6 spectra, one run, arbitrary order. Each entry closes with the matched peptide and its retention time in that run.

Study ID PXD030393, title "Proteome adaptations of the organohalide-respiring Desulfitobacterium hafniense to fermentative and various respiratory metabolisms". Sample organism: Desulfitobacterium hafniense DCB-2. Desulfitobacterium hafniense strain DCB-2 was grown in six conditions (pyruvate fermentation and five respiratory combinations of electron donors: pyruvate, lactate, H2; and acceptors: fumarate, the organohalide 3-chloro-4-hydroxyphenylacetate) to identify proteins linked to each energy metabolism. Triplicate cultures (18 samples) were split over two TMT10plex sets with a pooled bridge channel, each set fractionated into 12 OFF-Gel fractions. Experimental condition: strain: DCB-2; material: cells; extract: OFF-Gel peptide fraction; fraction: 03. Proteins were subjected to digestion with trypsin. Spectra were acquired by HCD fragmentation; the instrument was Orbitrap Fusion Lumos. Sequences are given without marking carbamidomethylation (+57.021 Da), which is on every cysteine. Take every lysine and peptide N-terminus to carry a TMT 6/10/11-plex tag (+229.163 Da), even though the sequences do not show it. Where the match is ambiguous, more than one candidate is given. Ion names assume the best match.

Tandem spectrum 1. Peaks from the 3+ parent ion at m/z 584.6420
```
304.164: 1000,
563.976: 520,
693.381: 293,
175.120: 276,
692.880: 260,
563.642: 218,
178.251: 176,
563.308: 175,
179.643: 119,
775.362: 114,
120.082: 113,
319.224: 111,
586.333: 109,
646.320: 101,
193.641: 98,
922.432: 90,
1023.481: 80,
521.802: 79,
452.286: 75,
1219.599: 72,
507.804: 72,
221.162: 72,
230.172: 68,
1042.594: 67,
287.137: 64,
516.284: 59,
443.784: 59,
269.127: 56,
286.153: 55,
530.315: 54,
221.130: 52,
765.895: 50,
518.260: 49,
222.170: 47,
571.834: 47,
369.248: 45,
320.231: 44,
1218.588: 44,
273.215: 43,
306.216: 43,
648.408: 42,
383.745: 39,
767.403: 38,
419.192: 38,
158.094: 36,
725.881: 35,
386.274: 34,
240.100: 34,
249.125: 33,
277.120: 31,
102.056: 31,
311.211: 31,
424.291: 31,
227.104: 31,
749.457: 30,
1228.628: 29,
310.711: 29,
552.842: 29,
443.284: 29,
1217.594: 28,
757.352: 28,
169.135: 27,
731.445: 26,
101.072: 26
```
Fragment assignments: y1 175.12, y2 304.16, y3 419.19, y4 518.26, y5 646.32, y6 775.36, y7 922.43, y8 1023.48, y10 1219.60, b1 386.27, b1++ 193.64, y1-NH3 158.09, y2-H2O 286.15, y2-NH3 287.14, y6-H2O 757.35, b2-NH3 516.28, b7-CH4SO 1042.59, precursor-CH4SO+++ 563.31, imm Q 101.07, imm E 102.06, imm F 120.08, cleaved tag 230.17, precursor-CH4SO+++ 13C 563.64
Potential peptides:
  RM[Oxidation]PVTFEQVDER, 99%
Retention time: 64.4 min

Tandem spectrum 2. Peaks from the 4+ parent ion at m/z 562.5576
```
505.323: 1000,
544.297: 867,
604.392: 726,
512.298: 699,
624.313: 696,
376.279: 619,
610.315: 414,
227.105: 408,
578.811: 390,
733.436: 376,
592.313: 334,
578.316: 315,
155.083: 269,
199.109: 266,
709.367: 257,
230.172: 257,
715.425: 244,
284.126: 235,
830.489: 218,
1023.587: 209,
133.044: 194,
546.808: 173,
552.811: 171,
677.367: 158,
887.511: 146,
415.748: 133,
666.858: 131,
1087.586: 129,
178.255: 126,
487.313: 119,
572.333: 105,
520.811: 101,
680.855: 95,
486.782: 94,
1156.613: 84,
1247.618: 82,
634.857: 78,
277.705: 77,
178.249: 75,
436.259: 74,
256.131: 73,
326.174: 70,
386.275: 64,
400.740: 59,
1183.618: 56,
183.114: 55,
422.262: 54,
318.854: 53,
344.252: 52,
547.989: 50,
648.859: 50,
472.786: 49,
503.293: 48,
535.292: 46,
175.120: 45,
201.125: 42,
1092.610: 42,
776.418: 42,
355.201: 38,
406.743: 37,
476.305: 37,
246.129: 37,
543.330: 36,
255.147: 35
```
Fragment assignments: y1 376.28, y2 505.32, y3 604.39, y4 733.44, y5 830.49, y5++ 415.75, y6 887.51, b1 386.28, b5++ 400.74, b6++ 436.26, b7++ 486.78, b8 1087.59, b8++ 544.30, b9 1247.62, b9++ 624.31, b10++ 680.86, b11++ 709.37, y2-H2O 487.31, y4-H2O 715.43, y5-H2O++ 406.74, b8-CH4SO 1023.59, b8-H2O++ 535.29, b9-CH4SO 1183.62, int. GP 155.08, int. PE-CO 199.11, int. PE 227.11, int. GPE 284.13, int. PEV 326.17, imm C(cam) 133.04, cleaved tag 230.17
Potential peptides:
  RPVAM[Oxidation]ATDCIGPEVEK, 99%
Retention time: 71.8 min

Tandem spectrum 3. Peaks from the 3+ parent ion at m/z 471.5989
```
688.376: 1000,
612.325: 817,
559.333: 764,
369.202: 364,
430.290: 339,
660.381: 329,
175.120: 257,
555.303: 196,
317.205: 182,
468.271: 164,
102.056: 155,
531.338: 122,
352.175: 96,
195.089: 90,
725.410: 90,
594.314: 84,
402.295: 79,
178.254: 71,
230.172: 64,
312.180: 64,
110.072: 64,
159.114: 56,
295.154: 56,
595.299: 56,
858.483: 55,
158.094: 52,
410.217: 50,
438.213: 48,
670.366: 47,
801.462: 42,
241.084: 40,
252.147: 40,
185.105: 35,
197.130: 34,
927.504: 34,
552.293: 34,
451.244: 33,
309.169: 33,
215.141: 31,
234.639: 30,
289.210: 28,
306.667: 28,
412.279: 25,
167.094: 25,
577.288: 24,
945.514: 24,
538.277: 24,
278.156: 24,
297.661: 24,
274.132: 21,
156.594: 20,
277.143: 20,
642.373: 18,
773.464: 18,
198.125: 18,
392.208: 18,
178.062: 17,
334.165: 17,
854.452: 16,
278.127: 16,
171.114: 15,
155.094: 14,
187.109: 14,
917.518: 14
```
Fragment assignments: y1 175.12, y2 312.18, y2++ 156.59, y3 369.20, y3++ 185.11, y4 468.27, y4++ 234.64, y5 555.30, y5++ 278.16, y6 612.33, y6++ 306.67, y7 725.41, y8 854.45, b1 317.21, b2 430.29, b3 559.33, b4 688.38, b5 801.46, b6 858.48, b7 945.51, y1-NH3 158.09, y2-NH3 295.15, y3-NH3 352.18, y4-NH3 451.24, y5-NH3 538.28, y6-H2O 594.31, y6-NH3 595.30, y6-H2O++ 297.66, b2-H2O 412.28, b4-H2O 670.37, b7-H2O 927.50, a1 289.21, a2 402.30, a3 531.34, a4 660.38, a5 773.46, a7 917.52, int. SV-CO 159.11, int. GH-CO 167.09, int. IG 171.11, int. SV 187.11, int. GH 195.09, imm E 102.06, imm H 110.07, cleaved tag 230.17
Potential peptides:
  SLEEIGSVGHR, 99%
Retention time: 68.3 min

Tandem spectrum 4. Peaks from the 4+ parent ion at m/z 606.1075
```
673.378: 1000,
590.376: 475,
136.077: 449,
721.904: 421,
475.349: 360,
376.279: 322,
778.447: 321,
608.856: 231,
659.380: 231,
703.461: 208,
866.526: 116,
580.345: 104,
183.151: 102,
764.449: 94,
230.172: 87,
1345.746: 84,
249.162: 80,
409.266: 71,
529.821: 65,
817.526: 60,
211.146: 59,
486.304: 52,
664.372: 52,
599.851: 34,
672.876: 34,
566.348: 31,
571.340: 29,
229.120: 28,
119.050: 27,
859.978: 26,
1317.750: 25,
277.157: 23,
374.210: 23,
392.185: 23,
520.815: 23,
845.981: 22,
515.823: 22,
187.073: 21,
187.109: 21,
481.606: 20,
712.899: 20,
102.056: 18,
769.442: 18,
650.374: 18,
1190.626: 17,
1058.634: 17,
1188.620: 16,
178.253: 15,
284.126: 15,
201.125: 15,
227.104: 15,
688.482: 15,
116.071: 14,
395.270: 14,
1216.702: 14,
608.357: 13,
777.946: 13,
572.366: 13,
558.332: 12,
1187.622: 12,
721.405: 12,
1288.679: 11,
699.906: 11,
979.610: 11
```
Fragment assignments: y1 376.28, y2 475.35, y3 590.38, y4 703.46, y5 866.53, y6 979.61, b2 688.48, b3 817.53, b3++ 409.27, b5++ 486.30, b6 1058.63, b6++ 529.82, b7++ 580.35, b8 1216.70, b8++ 608.86, b9 1345.75, b9++ 673.38, b10++ 721.90, b11++ 778.45, b12++ 859.98, y3-H2O 572.37, b6-H2O++ 520.82, b7-H2O++ 571.34, b8-H2O++ 599.85, b9-H2O++ 664.37, b10-H2O++ 712.90, b11-H2O++ 769.44, a9 1317.75, int. PL-CO 183.15, int. GE 187.07, int. LD-CO 201.13, int. PL 211.15, int. EP 227.10, int. LD 229.12, int. LY-CO 249.16, int. LY 277.16, int. EPG 284.13, int. PLY 374.21, int. YLD 392.19, imm E 102.06, imm Y 136.08, cleaved tag 230.17
Potential peptides:
  TKEPGSTGEPLYLDVK, 99%
Retention time: 85.6 min

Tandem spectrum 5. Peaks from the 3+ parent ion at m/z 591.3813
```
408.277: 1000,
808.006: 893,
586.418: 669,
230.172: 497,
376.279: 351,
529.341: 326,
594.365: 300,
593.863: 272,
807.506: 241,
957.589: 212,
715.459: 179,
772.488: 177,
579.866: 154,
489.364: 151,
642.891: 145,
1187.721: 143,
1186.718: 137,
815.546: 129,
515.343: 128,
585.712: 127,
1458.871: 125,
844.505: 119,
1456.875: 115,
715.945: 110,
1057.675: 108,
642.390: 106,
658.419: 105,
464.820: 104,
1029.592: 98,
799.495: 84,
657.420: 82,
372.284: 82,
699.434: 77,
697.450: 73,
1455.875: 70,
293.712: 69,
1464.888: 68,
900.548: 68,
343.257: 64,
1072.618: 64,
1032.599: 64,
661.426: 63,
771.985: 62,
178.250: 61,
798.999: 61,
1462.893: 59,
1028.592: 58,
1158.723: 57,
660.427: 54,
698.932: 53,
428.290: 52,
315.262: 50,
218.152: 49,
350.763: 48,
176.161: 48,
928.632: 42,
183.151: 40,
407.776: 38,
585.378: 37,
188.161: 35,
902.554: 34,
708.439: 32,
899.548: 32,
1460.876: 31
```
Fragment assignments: y1 376.28, y2 489.36, y3 586.42, y3++ 293.71, y4 715.46, y5 844.51, y6 957.59, y7 1072.62, b1 343.26, b2++ 350.76, b3 815.55, b3++ 408.28, b4 928.63, b4++ 464.82, b5 1057.68, b5++ 529.34, b6 1186.72, b6++ 593.86, b7++ 642.39, b8++ 698.93, y4-H2O 697.45, a1 315.26, a6 1158.72, precursor-H2O+++ 585.38, precursor-NH3+++ 585.71, cleaved tag 230.17, b6++ 13C 594.37, b7++ 13C 642.89, b8++ 13C 699.43, b6 13C 1187.72
Potential peptides:
  LKDIEEPLK, 99%
Retention time: 85.1 min

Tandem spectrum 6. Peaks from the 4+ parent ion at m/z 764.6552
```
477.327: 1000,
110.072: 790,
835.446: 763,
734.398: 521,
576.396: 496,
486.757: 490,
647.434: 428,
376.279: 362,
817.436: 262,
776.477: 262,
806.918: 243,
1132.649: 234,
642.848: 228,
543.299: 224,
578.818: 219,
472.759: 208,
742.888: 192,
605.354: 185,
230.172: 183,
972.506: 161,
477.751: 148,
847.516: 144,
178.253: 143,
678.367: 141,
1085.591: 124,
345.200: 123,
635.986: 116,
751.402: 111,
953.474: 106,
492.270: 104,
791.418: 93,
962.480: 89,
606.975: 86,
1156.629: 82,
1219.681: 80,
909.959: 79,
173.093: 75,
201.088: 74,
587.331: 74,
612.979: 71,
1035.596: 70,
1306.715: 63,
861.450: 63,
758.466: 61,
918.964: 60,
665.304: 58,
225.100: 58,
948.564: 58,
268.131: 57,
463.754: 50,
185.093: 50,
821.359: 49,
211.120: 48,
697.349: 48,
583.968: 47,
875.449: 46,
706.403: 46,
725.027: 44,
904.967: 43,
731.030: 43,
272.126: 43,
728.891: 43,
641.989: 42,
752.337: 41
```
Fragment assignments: y1 376.28, y2 477.33, y3 576.40, y4 647.43, y5 776.48, y6 847.52, y7 948.56, y8 1035.60, y9 1132.65, y10 1219.68, y11 1306.72, b1 345.20, b2 492.27, b3 605.35, b4 734.40, b5 835.45, b6 972.51, b6++ 486.76, b7 1085.59, b7++ 543.30, b8 1156.63, b8++ 578.82, b9++ 642.85, b10++ 678.37, b11++ 742.89, b12++ 806.92, b13++ 875.45, b13+++ 583.97, b14++ 918.96, b14+++ 612.98, b15++ 962.48, b15+++ 641.99, y5-H2O 758.47, b5-H2O 817.44, b6-H2O++ 477.75, b14-H2O++ 909.96, b15-H2O++ 953.47, a4 706.40, int. TA 173.09, int. SP 185.09, int. AE 201.09, int. HS 225.10, int. SSP 272.13, imm H 110.07, cleaved tag 230.17
Potential peptides:
  DFLETHLAQAEQHSSPSTAEAVTK, 99%
Retention time: 82.6 min